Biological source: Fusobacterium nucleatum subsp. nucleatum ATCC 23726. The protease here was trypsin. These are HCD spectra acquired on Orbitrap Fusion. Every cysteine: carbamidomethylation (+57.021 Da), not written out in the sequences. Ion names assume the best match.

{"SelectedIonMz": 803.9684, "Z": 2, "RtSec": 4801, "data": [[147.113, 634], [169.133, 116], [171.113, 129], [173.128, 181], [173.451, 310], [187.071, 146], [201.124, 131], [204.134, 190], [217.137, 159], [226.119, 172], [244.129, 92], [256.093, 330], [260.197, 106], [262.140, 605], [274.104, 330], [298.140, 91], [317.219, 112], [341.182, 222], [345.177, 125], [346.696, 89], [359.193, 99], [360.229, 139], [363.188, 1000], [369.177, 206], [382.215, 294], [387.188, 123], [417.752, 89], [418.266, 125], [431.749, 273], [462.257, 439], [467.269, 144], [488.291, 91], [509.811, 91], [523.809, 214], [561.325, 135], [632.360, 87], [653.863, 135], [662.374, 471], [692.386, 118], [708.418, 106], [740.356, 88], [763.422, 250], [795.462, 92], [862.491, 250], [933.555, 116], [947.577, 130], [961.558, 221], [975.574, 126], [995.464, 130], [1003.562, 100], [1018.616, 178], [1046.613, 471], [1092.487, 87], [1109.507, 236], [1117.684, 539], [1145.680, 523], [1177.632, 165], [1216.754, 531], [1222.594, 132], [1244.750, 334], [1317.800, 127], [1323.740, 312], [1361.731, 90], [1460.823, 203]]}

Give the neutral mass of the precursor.
The calculation (m/z − 1.00728) × 2 returns 1605.922 Da.

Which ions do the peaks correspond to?
147.113	y1 +K
262.140	y2 +D
363.188	y3 +T
462.257	y4 +V
561.325	y5 +V
632.360	y6 +A
1323.740	y13
662.374	y13^2+
171.113	b2 +LG
708.418	b7
862.491	b9 +GP
431.749	b9^2+
975.574	b10 +L
488.291	b10^2+
1046.613	b11 +A
523.809	b11^2+
1145.680	b12 +V
1244.750	b13 +V
1460.823	b15 +TD
244.129	y2-H2O
345.177	y3-H2O
653.863	y13-NH3^2+
947.577	a10
1018.616	a11
1117.684	a12
1216.754	a13
795.462	prec-NH3^2+
173.128	internal-VT-CO
201.124	internal-VT

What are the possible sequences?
{"LGLPGNRGPLAVVTDK": "99%"}
Likely also present: ADSIINSNMNMTLGK [z=2] - b2 187.071, y2 204.134, b3 274.104, y3 317.219, b4 387.188, y4 418.266, y9 995.464, y10 1109.507, y11 1222.594